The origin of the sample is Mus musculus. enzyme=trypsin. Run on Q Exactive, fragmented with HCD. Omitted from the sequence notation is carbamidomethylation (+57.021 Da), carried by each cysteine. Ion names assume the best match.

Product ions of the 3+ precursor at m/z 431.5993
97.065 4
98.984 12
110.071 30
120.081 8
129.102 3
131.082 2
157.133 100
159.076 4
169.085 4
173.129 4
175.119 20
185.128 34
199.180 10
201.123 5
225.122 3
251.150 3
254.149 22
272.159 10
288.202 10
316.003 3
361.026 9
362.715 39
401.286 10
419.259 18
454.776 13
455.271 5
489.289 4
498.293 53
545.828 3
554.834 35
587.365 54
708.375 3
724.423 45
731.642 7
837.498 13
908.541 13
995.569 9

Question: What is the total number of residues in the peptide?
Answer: 11 residues in total.

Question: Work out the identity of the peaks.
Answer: 110.071: Imm-H | 131.082: int(SA-CO) | 157.133: a2 | 159.076: int(SA) | 173.129: int(LS-CO) | 175.119: y1 | 185.128: b2 | 201.123: int(LS) | 251.150: int(LH) | 254.149: int(LSA-H2O) | 272.159: int(LSA) | 288.202: y2 | 362.715: y5 2+ | 401.286: y3 | 419.259: y6 2+ | 454.776: y7 2+ | 489.289: y8-H2O 2+ | 498.293: y8 2+ | 545.828: y9-H2O 2+ | 554.834: y9 2+ | 587.365: y4 | 724.423: y5 | 908.541: y7 | 995.569: y8

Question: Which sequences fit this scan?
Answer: ALLSALHWLLR (confident)

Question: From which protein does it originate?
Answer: Mediator of RNA polymerase II transcription subunit 24 (Med24, Q99K74), residues 123 to 133.